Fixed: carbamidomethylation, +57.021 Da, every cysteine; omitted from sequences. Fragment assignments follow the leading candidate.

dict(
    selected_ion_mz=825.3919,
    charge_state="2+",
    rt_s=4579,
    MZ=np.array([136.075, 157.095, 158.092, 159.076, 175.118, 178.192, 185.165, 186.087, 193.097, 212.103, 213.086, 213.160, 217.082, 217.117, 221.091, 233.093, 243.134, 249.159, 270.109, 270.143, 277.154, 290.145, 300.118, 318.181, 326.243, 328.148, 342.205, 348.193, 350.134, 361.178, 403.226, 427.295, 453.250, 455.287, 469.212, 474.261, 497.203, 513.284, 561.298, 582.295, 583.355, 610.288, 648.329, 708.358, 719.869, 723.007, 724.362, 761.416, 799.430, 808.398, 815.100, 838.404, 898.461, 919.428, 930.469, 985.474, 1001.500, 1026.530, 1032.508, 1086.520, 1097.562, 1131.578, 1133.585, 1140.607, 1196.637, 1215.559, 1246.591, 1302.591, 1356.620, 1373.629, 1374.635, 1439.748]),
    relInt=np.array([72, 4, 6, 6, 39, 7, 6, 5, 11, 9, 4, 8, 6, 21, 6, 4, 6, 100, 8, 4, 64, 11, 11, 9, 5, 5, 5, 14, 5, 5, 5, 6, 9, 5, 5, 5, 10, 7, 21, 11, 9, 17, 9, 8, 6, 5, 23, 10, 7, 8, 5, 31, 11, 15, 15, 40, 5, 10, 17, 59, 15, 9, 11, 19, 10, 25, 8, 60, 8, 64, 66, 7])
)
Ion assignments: y1 +R 175.12, y2 +D 290.15, y3 +I 403.23, y5 +SA 561.30, y6 +Y 724.36, y7 +N 838.40, y8 +F 985.47, y9 +T 1086.52, y10 +E 1215.56, y11 +S 1302.59, y12 +A 1373.63, b2 +YL 277.15, b3 +A 348.19, y1-NH3 158.09, a2 249.16, int. AS 159.08, int. SE 217.08, Imm-Y 136.08, y12 M+1 1374.64
Candidate peptides:
1) YLASETFNYSAIDR (0.99)
Modified residues: none | Chemical formula: C74H108N18O25 | Error: -2.5 ppm | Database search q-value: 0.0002 | Protein: Phosphatidylinositol 4-kinase type 2-alpha (PI4K2A, Q9BTU6) | Residues the ladder does not order: Y1-L2, S10-A11

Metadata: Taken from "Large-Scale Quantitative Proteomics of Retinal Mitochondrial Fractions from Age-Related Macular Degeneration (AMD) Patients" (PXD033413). Sample: Homo sapiens. Sample conditions: material: retinal pigment epithelium, organelle-enriched fraction; clinical group: early AMD (Minnesota Grading System stage 2). Digestion was done with trypsin. The measurements were made on Orbitrap Fusion Lumos.